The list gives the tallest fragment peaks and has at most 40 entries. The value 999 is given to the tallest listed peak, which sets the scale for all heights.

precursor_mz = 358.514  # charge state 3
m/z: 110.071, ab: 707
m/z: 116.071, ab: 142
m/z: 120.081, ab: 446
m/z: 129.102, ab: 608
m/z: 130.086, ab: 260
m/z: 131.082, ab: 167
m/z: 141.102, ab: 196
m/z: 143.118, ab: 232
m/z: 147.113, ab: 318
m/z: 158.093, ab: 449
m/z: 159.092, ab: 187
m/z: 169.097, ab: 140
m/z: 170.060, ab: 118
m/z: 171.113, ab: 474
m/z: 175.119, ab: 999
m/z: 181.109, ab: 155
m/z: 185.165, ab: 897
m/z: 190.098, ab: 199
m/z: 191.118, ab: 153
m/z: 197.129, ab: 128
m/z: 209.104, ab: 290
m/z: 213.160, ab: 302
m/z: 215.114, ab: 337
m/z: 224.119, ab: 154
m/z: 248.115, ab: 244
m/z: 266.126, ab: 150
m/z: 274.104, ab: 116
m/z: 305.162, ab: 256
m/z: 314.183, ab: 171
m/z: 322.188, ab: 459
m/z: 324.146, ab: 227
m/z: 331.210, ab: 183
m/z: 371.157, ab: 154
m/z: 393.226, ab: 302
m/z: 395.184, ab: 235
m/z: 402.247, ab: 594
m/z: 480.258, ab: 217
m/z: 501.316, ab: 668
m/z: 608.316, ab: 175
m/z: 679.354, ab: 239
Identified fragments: 175.119 [y1], 322.188 [y2], 393.226 [y3], 480.258 [y4], 608.316 [y6], 679.354 [y7], 395.184 [b3], 158.093 [y1-NH3], 305.162 [y2-NH3], 266.126 [HAG internal], 110.071 [imm H], 120.081 [imm F], 159.092 [imm W]
Assignment: AWHAGASAFR
Confidence: confident, 99%
Monoisotopic mass: 1072.5203 Da
Share of listed intensity explained: 39%
Backbone bonds with an ion: 6 of 9
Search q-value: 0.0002
Protein's organism: Fusobacterium nucleatum

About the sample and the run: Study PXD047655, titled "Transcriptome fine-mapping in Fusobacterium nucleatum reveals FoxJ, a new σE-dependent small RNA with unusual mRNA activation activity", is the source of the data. In terms of species, the sample is from Fusobacterium nucleatum subsp. nucleatum ATCC 23726. Sample details: strain: ATCC 23726; material: cells; genome: NZ_CP028109.1. Protease used: trypsin. Instrument: Orbitrap Fusion; fragmentation: HCD.